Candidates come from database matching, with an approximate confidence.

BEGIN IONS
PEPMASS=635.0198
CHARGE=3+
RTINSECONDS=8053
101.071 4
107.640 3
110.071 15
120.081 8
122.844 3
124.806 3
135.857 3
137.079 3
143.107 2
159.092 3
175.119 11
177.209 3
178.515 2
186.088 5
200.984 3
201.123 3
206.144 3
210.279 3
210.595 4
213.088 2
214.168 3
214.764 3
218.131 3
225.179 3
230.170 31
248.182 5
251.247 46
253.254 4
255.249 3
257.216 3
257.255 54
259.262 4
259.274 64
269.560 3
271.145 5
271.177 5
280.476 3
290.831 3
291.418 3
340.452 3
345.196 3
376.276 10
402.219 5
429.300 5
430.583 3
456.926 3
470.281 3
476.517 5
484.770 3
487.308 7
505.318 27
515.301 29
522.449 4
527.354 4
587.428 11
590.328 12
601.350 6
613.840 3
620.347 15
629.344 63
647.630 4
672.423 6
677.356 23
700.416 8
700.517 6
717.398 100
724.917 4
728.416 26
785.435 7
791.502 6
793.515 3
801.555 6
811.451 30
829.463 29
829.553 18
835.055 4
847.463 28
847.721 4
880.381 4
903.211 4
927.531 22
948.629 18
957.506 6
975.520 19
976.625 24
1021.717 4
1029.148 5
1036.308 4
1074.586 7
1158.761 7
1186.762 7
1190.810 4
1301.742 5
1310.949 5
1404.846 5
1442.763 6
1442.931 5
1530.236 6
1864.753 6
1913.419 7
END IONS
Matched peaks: {"175.119": "y1", "590.328": "y6", "677.356": "y7", "847.463": "y9", "975.520": "y10", "1074.586": "y11", "345.196": "b1", "402.219": "b2", "515.301": "b3", "629.344": "b4", "728.416": "b5", "829.463": "b6", "271.177": "y2-NH3", "957.506": "y10-H2O", "811.451": "b6-H2O", "487.308": "a3", "601.350": "a4", "700.416": "a5", "101.071": "Q immonium", "230.170": "whole tag"}
Suggested sequence: [TMT6plex]-DGLNVTVQGISGTGSLR (99%)
Modifications: a TMT 6/10/11-plex tag on the N-terminus | Chemical formula: C77[13C]4H140N23[15N]O28 | From protein: Aspartate aminotransferase (MGAL_10B071831, A0A8B6G9A0) | Location: 121-137 | Species: Mytilus galloprovincialis | Order taken from the database: G9-I10, G12-L16

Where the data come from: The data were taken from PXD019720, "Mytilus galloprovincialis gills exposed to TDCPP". Sample organism: Mytilus galloprovincialis. The sample: run type: fraction series; material: gills; mixed conditions: control, solvent control (acetone) and TDCPP 10 µg/L at 7 and 28 days; extract: high pH reversed-phase peptide fraction; fraction: fraction 5. The peptides result from digestion with trypsin. The instrument used was LTQ Orbitrap Elite.